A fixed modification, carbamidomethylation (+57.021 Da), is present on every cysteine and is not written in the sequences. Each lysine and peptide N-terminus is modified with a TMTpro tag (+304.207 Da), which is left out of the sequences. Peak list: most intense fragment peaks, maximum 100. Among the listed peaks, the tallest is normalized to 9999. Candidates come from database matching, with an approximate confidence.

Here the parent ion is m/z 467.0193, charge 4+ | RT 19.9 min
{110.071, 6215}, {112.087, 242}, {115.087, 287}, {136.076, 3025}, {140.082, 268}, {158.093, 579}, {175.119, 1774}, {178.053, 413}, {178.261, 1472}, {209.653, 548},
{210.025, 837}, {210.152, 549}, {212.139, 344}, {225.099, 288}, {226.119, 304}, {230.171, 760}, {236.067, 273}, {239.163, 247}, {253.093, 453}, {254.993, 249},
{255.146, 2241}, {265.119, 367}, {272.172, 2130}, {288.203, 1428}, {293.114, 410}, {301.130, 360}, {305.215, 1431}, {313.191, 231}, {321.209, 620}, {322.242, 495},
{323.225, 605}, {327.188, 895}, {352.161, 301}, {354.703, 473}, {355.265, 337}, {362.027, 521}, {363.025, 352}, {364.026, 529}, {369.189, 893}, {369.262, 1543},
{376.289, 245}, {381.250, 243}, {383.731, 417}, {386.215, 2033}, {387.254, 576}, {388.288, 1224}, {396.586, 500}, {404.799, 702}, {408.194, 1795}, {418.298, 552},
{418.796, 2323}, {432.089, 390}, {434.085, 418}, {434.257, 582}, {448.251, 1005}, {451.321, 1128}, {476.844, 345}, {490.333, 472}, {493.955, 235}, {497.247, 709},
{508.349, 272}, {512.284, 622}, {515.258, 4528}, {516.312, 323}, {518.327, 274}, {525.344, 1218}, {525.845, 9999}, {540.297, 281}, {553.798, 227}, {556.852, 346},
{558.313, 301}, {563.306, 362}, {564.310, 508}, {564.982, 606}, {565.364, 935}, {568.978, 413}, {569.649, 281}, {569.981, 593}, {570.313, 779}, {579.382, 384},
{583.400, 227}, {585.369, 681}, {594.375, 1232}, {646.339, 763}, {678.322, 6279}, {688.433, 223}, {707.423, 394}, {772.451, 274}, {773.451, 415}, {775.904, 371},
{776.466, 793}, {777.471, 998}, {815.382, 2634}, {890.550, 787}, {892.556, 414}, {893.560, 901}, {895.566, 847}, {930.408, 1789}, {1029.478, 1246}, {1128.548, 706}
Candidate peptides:
* KVVDHYENPR (prob. 0.99)
Elemental formula: C71[13C]14H135N19[15N]4O23 | Bonds covered: 9 of 9 | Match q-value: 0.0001 | Order not shown by the fragments: none
Assigned peaks:
y_1	175.12
y_2	272.17
y_3	386.22
y_4	515.26
y_5	678.32
y_6	815.38
y_6^2	408.19
y_7	930.41
y_8	1029.48
y_9	1128.55
b_1^2	369.26
b_2^2	418.80
b_4^2	525.85
b_5^2	594.38
b_5^3	396.59
b_7^3	493.96
y_1-NH3	158.09
y_2-NH3	255.15
y_3-NH3	369.19
y_4-H2O	497.25
b_5-H2O^2	585.37
internal-DH-CO	225.10
internal-DH	253.09
internal-YE-CO	265.12
internal-YE	293.11
internal-HY	301.13
internal-VDH	352.16
immonium H	110.07
immonium R-NH3	112.09
immonium Y	136.08
tag ion	305.22

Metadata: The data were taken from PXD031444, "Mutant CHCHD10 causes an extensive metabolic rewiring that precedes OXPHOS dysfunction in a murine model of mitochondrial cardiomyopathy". Taxon: Mus musculus. Enzymatic digestion was performed using trypsin. For these measurements the instrument was Orbitrap Fusion Lumos and fragmentation was done by HCD.